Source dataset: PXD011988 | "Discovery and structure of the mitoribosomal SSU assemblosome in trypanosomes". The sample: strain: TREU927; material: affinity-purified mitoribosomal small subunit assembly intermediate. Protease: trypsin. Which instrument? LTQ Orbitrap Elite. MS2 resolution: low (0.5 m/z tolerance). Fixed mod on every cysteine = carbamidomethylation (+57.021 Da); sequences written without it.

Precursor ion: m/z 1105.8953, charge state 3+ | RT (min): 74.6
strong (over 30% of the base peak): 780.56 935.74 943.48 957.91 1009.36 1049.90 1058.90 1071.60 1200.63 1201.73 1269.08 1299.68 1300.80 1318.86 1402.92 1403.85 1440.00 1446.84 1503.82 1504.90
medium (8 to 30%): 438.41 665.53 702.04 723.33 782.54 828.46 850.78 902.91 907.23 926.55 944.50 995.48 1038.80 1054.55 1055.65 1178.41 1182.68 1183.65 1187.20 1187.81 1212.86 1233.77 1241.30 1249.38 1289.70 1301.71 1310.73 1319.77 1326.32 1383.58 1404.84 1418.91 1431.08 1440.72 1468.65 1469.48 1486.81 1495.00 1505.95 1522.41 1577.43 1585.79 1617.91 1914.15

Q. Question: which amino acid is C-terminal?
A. Lysine (K)

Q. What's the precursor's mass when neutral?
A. 3314.664 Da. Working: subtract the proton mass 1.00728 from the m/z, then multiply by 3.

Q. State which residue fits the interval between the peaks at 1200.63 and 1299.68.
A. The difference is 99.05, which corresponds to valine (V), residue mass 99.07.

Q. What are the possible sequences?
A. IGPIGLEPHQFNVPAELGFVEQYDNLQYK
P(correct): 0.99

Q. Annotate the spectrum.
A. b13 (1402.92) | y9 (1200.63) | y12 (1503.82) | y16(2+) (957.91) | b20(2+) (1058.90) | b13 M+1 (1403.85) | b19(2+) (1009.36) | b23(2+) (1269.08) | y22(2+) (1318.86) | y8 (1071.60) | y10 (1299.68) | y7 (943.48) | y12 M+1 (1504.90) | y10 M+1 (1300.80) | y6 (780.56) | b26(2+) or y24(2+) (1440.00) | y11 (1446.84) | b18(2+) (935.74) | y7 M+1 (944.50) | y25(2+) (1468.65) | b22-18(2+) (1178.41) | b24(2+) (1326.32) | y23(2+) or b25(2+) (1383.58) | y5 (665.53) | y12-17 (1486.81) | b17(2+) (907.23) | b16(2+) (850.78) | b13(2+) (702.04) | y9-18 (1182.68) | b22(2+) (1187.20) | y16 (1914.15) | b27-18(2+) (1495.00) | y8-17 (1054.55) | y7-17 or b18-18(2+) (926.55) | y3 or b5 (438.41)

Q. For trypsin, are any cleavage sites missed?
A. No site was missed.

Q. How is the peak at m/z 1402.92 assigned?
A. The ion b13 gives the peak at m/z 1402.92; it corresponds to the first 13 residues (IGPIGLEPHQFNV), charge 1+.

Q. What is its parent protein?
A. Uncharacterized protein (Tb11.47.0024, Q387C7), residues 658 to 686.